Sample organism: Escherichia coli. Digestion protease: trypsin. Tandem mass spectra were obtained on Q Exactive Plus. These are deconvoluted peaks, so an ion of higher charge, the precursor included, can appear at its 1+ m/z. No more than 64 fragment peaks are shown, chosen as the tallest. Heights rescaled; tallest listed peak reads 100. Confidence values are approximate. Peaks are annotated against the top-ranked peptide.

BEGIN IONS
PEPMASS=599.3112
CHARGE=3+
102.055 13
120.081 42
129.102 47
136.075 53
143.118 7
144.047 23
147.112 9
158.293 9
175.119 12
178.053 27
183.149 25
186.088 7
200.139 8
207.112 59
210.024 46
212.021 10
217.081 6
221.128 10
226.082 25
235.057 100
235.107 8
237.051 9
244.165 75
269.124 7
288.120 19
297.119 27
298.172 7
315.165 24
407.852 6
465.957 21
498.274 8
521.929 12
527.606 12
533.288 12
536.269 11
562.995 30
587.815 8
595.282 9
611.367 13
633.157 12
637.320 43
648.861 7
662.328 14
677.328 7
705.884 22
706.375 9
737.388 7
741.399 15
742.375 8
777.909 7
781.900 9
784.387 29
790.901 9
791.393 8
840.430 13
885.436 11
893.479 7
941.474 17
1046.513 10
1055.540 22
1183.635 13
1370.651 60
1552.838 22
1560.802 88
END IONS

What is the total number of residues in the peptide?
16 residues.

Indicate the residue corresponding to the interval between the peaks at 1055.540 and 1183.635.
The match is lysine (K): gap 128.095, residue mass 128.095.

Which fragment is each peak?
147.11 y_1
244.17 y_2
536.27 y_4
637.32 y_5
784.39 y_6
885.44 y_7
1055.54 y_9
1183.64 y_10
648.86 y_11++
705.88 y_12++
1552.84 y_14
129.10 y_1-H2O
226.08 b_2-H2O
297.12 b_3-H2O
595.28 b_6-H2O
893.48 b_9-H2O
102.06 a_1
120.08 immonium F
136.08 immonium Y

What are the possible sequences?
ENAANIKGLTFTYEPK (confident)

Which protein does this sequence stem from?
Tryptophanase (tnaA, P0A853), residues 444 to 459.

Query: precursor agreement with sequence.
That is an error of -1.9 ppm, since the calculated m/z is 599.3123.

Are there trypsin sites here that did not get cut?
Missed cleavages: 1; C-terminal to K7.

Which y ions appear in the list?
y1, y2, y4, y5, y6, y7, y9, y10, y11, y12 and y14.